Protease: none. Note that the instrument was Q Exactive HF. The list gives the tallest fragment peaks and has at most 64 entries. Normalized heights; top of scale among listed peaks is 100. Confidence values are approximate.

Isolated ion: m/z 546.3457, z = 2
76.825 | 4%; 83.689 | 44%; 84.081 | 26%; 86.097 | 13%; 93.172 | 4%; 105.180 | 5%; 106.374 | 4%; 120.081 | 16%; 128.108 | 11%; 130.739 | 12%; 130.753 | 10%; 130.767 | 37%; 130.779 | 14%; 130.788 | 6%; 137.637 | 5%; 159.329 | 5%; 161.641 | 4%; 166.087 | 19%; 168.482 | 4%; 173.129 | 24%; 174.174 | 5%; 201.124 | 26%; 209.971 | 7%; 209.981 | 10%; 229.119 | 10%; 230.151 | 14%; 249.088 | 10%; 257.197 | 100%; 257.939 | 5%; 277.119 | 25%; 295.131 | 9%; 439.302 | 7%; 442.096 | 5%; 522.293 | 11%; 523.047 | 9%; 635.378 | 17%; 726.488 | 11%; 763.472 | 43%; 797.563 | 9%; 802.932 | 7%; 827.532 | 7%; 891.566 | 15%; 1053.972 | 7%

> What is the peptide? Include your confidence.
VTKKIKVEF, strong, 90%; SIKKKVLEF, very weak, 5%

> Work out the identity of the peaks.
166.087	y1
295.131	y2
522.293	y4
635.378	y5
763.472	y6
891.566	y7
201.124	b2
797.563	b7
277.119	y2-H2O
439.302	b4-H2O
173.129	a2
84.081	immonium K-NH3
86.097	immonium L/I
120.081	immonium F

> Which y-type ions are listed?
y1, y2, y4, y5, y6 and y7.

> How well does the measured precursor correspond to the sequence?
theoretical_mz=546.3448; error=+1.7 ppm.

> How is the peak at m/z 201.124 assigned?
The peak at m/z 201.124 belongs to b2, i.e. the first 2 residues (VT), charge 1+.

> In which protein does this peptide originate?
PDZ domain-containing protein 8 (PDZD8, Q8NEN9), residues 119 to 127.